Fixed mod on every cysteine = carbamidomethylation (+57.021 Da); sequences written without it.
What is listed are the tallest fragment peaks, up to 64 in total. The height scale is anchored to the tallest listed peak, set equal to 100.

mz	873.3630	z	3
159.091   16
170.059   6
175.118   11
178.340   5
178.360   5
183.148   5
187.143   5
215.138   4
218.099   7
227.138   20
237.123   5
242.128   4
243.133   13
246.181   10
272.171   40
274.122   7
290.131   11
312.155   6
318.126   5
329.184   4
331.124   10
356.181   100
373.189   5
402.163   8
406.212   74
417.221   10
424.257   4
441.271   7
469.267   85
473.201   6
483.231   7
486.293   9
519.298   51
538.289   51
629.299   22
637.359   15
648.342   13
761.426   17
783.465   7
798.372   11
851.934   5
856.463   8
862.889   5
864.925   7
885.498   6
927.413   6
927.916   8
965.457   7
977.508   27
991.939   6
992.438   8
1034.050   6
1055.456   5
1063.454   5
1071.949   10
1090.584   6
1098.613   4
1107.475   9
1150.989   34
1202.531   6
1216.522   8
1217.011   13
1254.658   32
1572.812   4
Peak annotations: y(1) at 175.118, y(3) at 417.221, y(7) at 965.457, y(7) 2+ at 483.231, y(12) 2+ at 798.372, y(13) 2+ at 862.889, y(14) 2+ at 927.413, y(15) 2+ at 991.939, y(16) 2+ at 1071.949, y(17) 2+ at 1107.475, y(18) 2+ at 1150.989, y(19) 2+ at 1216.522, b(2) at 318.126, y(8)-NH3 at 1063.454, a(2) at 290.131, immonium W at 159.091, y(14) 2+ iso1 at 927.916, y(15) 2+ iso1 at 992.438
Peptide: WMSACEEESWLEDYNRDQNR (near certain)
Precursor error: +2.8 ppm; Intensity explained: 19%; Bond coverage: 11 of 19; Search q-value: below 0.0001; Neutral mass: 2617.067 Da; Residues the ladder does not order: S9-D13, Y14-D17, Q18-N19

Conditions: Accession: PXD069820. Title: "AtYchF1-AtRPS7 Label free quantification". The sample comes from Arabidopsis thaliana. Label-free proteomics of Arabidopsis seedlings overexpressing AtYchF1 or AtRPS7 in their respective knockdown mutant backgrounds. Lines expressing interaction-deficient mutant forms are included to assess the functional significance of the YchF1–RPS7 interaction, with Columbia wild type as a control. Sample details: material: whole seedlings; time: 11 days old. Enzyme used for proteolysis: trypsin. Which instrument and fragmentation? Orbitrap Fusion Lumos and HCD.